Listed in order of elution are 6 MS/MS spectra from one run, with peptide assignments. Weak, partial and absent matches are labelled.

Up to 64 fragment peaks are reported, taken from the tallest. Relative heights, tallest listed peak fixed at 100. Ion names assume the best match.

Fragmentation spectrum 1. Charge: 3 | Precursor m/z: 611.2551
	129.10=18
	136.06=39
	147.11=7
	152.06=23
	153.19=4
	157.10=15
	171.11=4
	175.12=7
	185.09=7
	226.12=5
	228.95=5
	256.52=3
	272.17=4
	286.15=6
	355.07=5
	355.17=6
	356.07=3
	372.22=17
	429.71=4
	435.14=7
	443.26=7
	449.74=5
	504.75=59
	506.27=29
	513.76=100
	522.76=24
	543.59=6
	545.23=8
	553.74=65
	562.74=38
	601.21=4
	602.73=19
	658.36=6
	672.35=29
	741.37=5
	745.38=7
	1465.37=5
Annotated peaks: 147.11 y1 +K | 372.22 y3 +PQ | 443.26 y4 +A | 658.36 y6 +SQ | 745.38 y7 +S | 185.09 b2 +SP | 129.10 y1-H2O | 513.76 y10-H3PO4²⁺ | 553.74 y10-H2O²⁺ | 157.10 a2 | 226.12 internal-PQ
Match: SPGST[Phospho]PTT[Phospho]PTSSQAPQK (confidence 35%); alternatively SPGS[Phospho]TPTT[Phospho]PTSSQAPQK (confidence 15%); alternatively SPGSTPTT[Phospho]PT[Phospho]SSQAPQK (confidence 15%); alternatively S[Phospho]PGSTPTT[Phospho]PTSSQAPQK (confidence 5%); alternatively something else (confidence 30%)
Too few site-determining ions to place the modification firmly.

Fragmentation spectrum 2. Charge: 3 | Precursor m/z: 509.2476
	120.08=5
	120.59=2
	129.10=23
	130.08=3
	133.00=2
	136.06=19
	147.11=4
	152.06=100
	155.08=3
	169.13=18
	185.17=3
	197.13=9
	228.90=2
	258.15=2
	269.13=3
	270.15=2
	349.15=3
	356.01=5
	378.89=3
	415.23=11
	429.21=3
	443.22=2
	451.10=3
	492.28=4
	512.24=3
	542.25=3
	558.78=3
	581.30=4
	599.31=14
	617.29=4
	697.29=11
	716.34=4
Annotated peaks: 147.11 y1 +K | 697.29 y6 | 349.15 y6²⁺ | 512.24 y9²⁺ +NVI | 617.29 b6 | 716.34 b7 +V | 129.10 y1-H2O | 130.08 y1-NH3 | 258.15 y2-NH3 | 415.23 y4-H2O | 599.31 y6-H3PO4 | 270.15 b3-H2O | 429.21 internal-VSQN
Match: TSVSQNVIPS[Phospho]SAQK (confidence 50%); alternatively TSVSQNVIPSS[Phospho]AQK (confidence 40%)
Too few site-determining ions to place the modification firmly.

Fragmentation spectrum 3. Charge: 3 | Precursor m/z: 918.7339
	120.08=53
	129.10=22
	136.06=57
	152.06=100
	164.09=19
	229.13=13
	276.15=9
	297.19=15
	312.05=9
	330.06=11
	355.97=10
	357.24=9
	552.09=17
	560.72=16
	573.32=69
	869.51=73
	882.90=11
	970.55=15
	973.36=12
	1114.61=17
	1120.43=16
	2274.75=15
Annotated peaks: 276.15 y2 +EK | 573.32 y5 +PTV | 869.51 y8 +PAK | 970.55 y9 +T | 1114.61 y11 +GS | 129.10 y1-H2O | 1120.43 b11-H3PO4 | 560.72 b11-H3PO4²⁺ | 297.19 internal-PAK | 120.08 imm F
Match: RFGDSS[Phospho]DSDNGFSSTGSTPAKPTVEK (confidence 20%); alternatively RFGDSSDS[Phospho]DNGFSSTGSTPAKPTVEK (confidence 20%); alternatively RFGDS[Phospho]SDSDNGFSSTGSTPAKPTVEK (confidence 20%); alternatively something else (confidence 40%)
Too few site-determining ions to place the modification firmly.

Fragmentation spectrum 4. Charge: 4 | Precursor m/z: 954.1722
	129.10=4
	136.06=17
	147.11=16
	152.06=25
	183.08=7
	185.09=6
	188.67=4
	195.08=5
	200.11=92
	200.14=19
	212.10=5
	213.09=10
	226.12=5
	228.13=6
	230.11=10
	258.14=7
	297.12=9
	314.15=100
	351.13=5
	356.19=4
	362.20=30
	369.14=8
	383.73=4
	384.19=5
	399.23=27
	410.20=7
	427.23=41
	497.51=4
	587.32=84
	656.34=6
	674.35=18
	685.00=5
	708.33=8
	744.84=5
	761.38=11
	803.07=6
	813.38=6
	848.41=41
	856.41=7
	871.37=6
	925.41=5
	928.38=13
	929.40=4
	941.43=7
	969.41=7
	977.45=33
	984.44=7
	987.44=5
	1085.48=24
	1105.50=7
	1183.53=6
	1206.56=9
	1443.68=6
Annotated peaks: 147.11 y1 +K | 362.20 y3 +SQ | 587.32 y5 +PQ | 674.35 y6 +S | 761.38 y7 +S | 848.41 y8 +S | 977.45 y9 +E | 1105.50 y10 +Q | 1206.56 y11 +T | 200.11 b2 +AQ | 314.15 b3 +N | 427.23 b4 +L | 813.38 b8 | 129.10 y1-H2O | 258.14 y2-NH3 | 656.34 y6-H2O | 183.08 b2-NH3 | 297.12 b3-NH3 | 410.20 b4-NH3 | 708.33 b7-H2O | 399.23 a4 | 185.09 internal-SP | 212.10 internal-TQ-H2O | 213.09 internal-PD | 226.12 internal-PQ | 228.13 internal-NL | 230.11 internal-TQ | 356.19 internal-QNL
Match: AQNLPDSSPTQNYIS[Phospho]MHSSQNVQTQESSSPQSQK (confidence 25%); alternatively AQNLPDSSPT[Phospho]QNYISMHSSQNVQTQESSSPQSQK (confidence 15%); alternatively AQNLPDSSPTQNYISMHS[Phospho]SQNVQTQESSSPQSQK (confidence 15%); alternatively AQNLPDSSPTQNYISMHSS[Phospho]QNVQTQESSSPQSQK (confidence 10%); alternatively something else (confidence 35%)
Too few site-determining ions to place the modification firmly.

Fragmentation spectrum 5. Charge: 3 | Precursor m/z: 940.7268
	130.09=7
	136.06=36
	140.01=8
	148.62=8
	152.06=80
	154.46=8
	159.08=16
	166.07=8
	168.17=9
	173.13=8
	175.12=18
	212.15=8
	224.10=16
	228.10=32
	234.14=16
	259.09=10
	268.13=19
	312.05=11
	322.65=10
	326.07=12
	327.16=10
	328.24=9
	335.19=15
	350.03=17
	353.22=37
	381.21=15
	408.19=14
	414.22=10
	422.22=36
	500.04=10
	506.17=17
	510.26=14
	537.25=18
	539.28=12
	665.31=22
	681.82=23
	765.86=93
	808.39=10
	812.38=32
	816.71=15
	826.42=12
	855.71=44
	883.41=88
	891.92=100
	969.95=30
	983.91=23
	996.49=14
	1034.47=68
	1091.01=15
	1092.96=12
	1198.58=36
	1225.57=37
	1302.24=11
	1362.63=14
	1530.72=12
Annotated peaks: 234.14 y2 +SK | 335.19 y3 +T | 422.22 y4 +S | 537.25 y5 +D | 665.31 y6 +Q | 812.38 y7 +F | 883.41 y8 +A | 996.49 y9 +I | 1225.57 y11 +DN | 1362.63 y12 +H | 681.82 y12²⁺ | 1530.72 y14 +PA | 765.86 y14²⁺ | 159.08 b2 +SA | 326.07 b3 +S[Phospho] | 130.09 y1-NH3 | 983.91 y18-NH3²⁺ | 228.10 b3-H3PO4 | 506.17 b5-H2O | 539.28 b6-H3PO4
Match: SAS[Phospho]PTIEAQGTS[Phospho]PAHDNIAFQDSTSK (confidence 75%); alternatively SAS[Phospho]PTIEAQGT[Phospho]SPAHDNIAFQDSTSK (confidence 10%)
Too few site-determining ions to place the modification firmly.

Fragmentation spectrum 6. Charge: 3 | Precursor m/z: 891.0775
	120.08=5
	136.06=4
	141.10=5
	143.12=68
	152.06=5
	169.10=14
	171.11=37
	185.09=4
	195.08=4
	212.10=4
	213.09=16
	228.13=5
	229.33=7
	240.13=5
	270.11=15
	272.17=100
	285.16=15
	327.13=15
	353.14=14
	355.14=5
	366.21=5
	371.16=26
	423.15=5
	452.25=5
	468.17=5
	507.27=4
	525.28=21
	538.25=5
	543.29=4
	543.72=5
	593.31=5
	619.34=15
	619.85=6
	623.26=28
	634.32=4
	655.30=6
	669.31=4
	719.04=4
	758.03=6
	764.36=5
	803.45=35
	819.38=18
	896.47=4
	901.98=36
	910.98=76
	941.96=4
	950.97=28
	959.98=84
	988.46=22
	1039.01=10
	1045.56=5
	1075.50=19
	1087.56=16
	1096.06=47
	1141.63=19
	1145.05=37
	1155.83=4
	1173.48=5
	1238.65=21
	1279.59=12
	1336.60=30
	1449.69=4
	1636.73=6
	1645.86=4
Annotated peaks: 272.17 y2 +PR | 623.26 y5 +PSS[Phospho] | 543.72 y9²⁺ | 171.11 b2 +GL | 285.16 b3 +N | 525.28 y5-H3PO4 | 988.46 y9-H3PO4 | 1075.50 y10-H3PO4 | 538.25 y10-H3PO4²⁺ | 1279.59 y12-H3PO4 | 1336.60 y13-H3PO4 | 1449.69 y14-H3PO4 | 819.38 y16-H3PO4²⁺ | 959.98 y19-H3PO4²⁺ | 1039.01 y21-H3PO4²⁺ | 1145.05 y23-H3PO4²⁺ | 143.12 a2 | 141.10 internal-PA-CO | 169.10 internal-PA | 185.09 internal-SP | 212.10 internal-NP | 213.09 internal-PD | 228.13 internal-LN | 270.11 internal-PDG | 327.13 internal-NPD | 371.16 internal-PDGT | 120.08 imm F
Match: GLNPDGTPALSTLGGFSPAS[Phospho]KPSS[Phospho]PR (confidence 80%); alternatively GLNPDGTPALSTLGGFSPAS[Phospho]KPS[Phospho]SPR (confidence 5%)
Too few site-determining ions to place the modification firmly.

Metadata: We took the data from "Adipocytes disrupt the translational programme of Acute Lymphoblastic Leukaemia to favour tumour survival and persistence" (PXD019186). The sample comes from Homo sapiens. The protease here was trypsin. Measured on Q Exactive.